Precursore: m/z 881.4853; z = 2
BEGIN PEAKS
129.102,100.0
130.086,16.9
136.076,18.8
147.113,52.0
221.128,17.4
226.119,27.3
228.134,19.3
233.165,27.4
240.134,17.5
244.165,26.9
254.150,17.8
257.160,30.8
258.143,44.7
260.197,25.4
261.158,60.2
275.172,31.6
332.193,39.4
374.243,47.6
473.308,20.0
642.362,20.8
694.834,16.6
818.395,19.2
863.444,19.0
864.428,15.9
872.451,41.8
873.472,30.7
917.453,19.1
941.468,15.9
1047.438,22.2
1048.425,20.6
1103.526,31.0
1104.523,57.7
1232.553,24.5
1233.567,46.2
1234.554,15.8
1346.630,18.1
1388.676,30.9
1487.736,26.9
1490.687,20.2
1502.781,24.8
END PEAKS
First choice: IFIFDARPSVNAVANK 90%
Modifications: none
Monoisotopic mass: 1760.9574 Da
Share of listed intensity explained: 29%
Bond coverage: 4 of 15
Protein match: Phosphatidylinositol-3,5-bisphosphate 3-phosphatase MTMR2 (Mtmr2, Q9Z2D1)
Protein positions: 316-331
Taxon: Mus musculus
Peak assignments: 129.102 y1-H2O | 130.086 y1-NH3 | 147.113 y1 | 233.165 a2 | 261.158 b2 | 332.193 y3 | 374.243 b3

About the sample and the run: Taxonomy: Mus musculus. Experimental condition: strain: NRAS-mutated mouse melanoma cells; material: cultured melanoma cells; medium: HAM F-12 with 10% fetal bovine serum; extract: anti-ARAF immunoprecipitation, on-bead tryptic digest. The proteins underwent trypsin digestion. Instrument used: Q Exactive HF-X. Fragmentation used: HCD.